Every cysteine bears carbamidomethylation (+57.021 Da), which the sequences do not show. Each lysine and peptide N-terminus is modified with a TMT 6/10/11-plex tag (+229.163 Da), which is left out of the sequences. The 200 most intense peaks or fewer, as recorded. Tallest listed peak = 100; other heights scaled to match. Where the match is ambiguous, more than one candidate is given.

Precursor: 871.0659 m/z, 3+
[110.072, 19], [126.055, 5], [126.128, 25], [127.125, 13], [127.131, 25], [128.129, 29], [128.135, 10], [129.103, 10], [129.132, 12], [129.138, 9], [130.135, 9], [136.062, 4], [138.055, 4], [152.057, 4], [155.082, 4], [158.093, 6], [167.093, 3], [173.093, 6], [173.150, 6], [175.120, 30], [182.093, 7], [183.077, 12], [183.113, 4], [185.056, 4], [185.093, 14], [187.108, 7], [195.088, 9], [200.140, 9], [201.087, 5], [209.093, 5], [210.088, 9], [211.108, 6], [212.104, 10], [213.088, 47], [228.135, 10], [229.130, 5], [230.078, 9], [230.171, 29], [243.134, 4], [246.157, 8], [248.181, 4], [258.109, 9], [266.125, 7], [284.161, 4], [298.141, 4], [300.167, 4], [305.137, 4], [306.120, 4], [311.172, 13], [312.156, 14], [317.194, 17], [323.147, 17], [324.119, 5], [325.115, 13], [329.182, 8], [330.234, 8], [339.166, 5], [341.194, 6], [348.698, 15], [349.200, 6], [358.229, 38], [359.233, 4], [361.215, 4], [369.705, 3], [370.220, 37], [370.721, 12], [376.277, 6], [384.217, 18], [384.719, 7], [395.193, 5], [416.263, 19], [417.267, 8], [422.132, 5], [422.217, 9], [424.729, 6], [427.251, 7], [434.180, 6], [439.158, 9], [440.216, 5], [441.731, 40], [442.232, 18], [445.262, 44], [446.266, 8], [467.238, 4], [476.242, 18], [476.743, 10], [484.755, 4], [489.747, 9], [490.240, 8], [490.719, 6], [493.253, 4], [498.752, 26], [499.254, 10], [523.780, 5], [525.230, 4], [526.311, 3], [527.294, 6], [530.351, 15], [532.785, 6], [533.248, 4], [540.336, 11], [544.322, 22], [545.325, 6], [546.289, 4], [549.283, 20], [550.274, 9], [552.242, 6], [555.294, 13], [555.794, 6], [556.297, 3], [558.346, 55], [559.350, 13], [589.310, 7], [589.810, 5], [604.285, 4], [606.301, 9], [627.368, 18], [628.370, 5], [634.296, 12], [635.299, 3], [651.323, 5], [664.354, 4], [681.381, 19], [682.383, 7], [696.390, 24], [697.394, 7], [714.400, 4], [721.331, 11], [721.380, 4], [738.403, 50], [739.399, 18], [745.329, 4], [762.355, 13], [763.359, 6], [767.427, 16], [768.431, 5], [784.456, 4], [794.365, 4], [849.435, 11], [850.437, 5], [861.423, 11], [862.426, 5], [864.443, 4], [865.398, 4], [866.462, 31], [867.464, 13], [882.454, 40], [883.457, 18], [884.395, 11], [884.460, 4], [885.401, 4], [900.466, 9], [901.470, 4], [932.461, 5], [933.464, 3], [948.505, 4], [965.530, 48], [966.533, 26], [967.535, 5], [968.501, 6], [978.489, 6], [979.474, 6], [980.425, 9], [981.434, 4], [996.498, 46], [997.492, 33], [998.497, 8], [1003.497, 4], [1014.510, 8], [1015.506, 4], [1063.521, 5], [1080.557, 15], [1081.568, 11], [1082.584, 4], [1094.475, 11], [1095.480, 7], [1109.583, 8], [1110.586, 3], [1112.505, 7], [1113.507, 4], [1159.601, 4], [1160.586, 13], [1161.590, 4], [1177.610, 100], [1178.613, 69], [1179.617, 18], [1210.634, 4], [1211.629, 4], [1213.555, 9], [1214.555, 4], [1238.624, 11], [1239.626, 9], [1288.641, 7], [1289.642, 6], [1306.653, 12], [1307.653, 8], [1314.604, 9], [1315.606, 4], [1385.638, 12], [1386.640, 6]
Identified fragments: 1177.61: y11+; 1178.61: y11+ isotope; 558.35: b3+; 738.40: y7+; 965.53: y9+; 213.09: int(PD); 445.26: b2+; 358.23: b1+; 866.46: y8+; 175.12: y1+; 128.13: tag reporter; 230.17: whole tag; 966.53: y9+ isotope; 126.13: tag reporter; 127.13: tag reporter; 544.32: y5+; 681.38: y6+; 110.07: imm H; 416.26: y4+; 739.40: y7+ isotope; 1179.62: y11+ 2nd isotope; 627.37: b4-H3PO4+; 317.19: y3+; 323.15: int(QGH); 1080.56: y10+; 530.35: a3+; 185.09: int(PD-CO); 312.16: int(PDV); 867.46: y8+ isotope; 1160.59: y11-NH3+; 127.13: tag reporter; 559.35: b3+ isotope; 1306.65: y12+; 634.30: int(PDVQGH); 129.13: tag reporter; 1094.48: b8-H3PO4+; 540.34: b3-H2O+; 849.44: y8-NH3+; 1081.57: y10+ isotope; 128.14: tag reporter; 228.14: int(NL); 980.43: b7-H3PO4+; 130.14: tag reporter; 200.14: int(NL-CO); 422.22: int(VQGH); 195.09: int(GH); 230.08: int(DN); 129.14: tag reporter; 417.27: y4+ isotope; 1307.65: y12+ isotope; 330.23: a1+; 246.16: y2+; 446.27: b2+ isotope; 682.38: y6+ isotope; 1095.48: b8-H3PO4+ isotope; 266.13: int(HQ); 1288.64: y12-H2O+; 589.31: y11++; 427.25: b2-H2O+; 341.19: y6++; 1289.64: y12-H2O+ isotope; 545.33: y5+ isotope; 158.09: y1-NH3+; 527.29: y5-NH3+; 850.44: y8-NH3+ isotope; 440.22: int(PDVQ); 589.81: y11++ isotope; 967.54: y9+ 2nd isotope; 628.37: b4-H3PO4+ isotope; 1063.52: y10-NH3+; 229.13: y2-NH3+; 359.23: b1+ isotope; 1161.59: y11-NH3+ isotope; 1082.58: y10+ 2nd isotope; 1159.60: y11-H2O+; 948.51: y9-NH3+; 300.17: y3-NH3+; 664.35: y6-NH3+; 721.38: y7-NH3+; 794.37: b5-H3PO4+; 981.43: b7-H3PO4+ isotope; 243.13: int(LE); 635.30: int(PDVQGH) isotope; 369.71: y7++; 167.09: int(GH-CO)
Hits:
* QSLS(ph)S(ph)ADNLEPDVQGHQVAAR	0.99
Mods: phosphorylation on S4 and phosphorylation on S5; Monoisotopic mass: 2610.1679 Da; Backbone bonds with an ion: 15 of 20; Protein match: Brefeldin A-inhibited guanine nucleotide-exchange protein 2 (Arfgef2, A2A5R2); Neutral mass: 2610.176 Da

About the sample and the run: Organism(s): Mus musculus. Experimental condition: strain: C57BL/6J; material: pancreatic islets.